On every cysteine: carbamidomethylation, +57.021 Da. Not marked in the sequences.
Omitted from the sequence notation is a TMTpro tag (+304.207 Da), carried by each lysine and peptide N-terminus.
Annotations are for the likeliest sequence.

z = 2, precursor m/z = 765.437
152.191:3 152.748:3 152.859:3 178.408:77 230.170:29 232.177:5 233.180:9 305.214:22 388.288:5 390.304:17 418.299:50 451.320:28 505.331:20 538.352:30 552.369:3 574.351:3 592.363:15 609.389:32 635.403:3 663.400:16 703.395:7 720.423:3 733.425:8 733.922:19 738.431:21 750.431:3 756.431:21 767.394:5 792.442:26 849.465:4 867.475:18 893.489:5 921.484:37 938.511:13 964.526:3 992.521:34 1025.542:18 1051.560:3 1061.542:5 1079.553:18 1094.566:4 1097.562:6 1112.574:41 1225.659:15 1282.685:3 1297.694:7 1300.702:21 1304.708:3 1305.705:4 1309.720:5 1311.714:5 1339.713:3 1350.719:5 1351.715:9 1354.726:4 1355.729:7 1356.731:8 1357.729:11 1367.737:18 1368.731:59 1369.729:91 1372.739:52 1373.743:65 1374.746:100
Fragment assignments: 451.320 y1; 538.352 y2; 609.389 y3; 738.431 y4; 867.475 y5; 938.511 y6; 1025.542 y7; 1112.574 y8; 418.299 b1; 505.331 b2; 592.363 b3; 663.400 b4; 792.442 b5; 921.484 b6; 992.521 b7; 1079.553 b8; 720.423 y4-H2O; 849.465 y5-H2O; 1094.566 y8-H2O; 574.351 b3-H2O; 1061.542 b8-H2O; 390.304 a1; 635.403 a4; 893.489 a6; 964.526 a7; 1051.560 a8; 756.431 parent-H2O++; 305.214 tag ion
Top hit: LSSAEEASK
Certainty: 0.99
Next best: nothing close
Mods: only the fixed ones
Theoretical neutral mass: 1528.8594 Da
Matched intensity: 43%
Bonds covered: 8 of 8
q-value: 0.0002
Organism: Homo sapiens
Order taken from the database: none

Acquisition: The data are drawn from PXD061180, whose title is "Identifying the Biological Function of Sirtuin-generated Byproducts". Biological source: Homo sapiens. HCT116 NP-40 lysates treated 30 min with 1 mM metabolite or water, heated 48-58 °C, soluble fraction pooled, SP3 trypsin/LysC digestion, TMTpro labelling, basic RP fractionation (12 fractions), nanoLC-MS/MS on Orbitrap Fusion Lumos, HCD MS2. The sample: strain: HCT116; material: cell lysate; extract: soluble fraction after 48-58 °C heat gradient; multiplexed treatments: water control, O-acetyl-ADP-ribose, ADP-ribose, nicotinamide, NAD, AMP (1 mM each). Proteolytic enzyme: trypsin. Instrument used: Orbitrap Fusion Lumos. Fragmentation used: HCD.